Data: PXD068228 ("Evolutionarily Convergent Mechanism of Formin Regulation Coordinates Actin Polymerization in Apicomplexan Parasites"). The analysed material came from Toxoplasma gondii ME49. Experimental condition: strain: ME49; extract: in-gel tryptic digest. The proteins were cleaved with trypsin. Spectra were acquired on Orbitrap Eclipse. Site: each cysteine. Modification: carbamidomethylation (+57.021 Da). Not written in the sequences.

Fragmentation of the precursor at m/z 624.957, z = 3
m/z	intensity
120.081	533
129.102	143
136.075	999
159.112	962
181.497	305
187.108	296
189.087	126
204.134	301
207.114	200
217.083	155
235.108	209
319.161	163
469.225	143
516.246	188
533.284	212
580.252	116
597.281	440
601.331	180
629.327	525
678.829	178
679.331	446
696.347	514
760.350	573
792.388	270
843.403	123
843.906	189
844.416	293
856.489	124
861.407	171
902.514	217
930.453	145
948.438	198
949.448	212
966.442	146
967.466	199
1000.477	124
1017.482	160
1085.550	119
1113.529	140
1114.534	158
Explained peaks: imm(Y) 136.075; y5 760.350; imm(F) 120.081; b5 629.327; y5-CH4SO 696.347; y4 597.281; b6 792.388; b8-H2O M+1 949.448; y4-CH4SO 533.284; int. SF 235.108; int. SF-CO 207.114; b8-H2O 948.438; b4 516.246; a5 601.331; b7-H2O 861.407; y8-CH4SO 1017.482; b9 M+1 1114.534; b8 966.442; y7-CH4SO 930.453; y3 469.225; b9 1113.529; y4-NH3 580.252
Best hit: ERETIYSSFYQM[Oxidation]FR, probability 0.99
Mods: oxidation on M12
Molecular formula: C84H121N21O26S
Explained intensity: 59%
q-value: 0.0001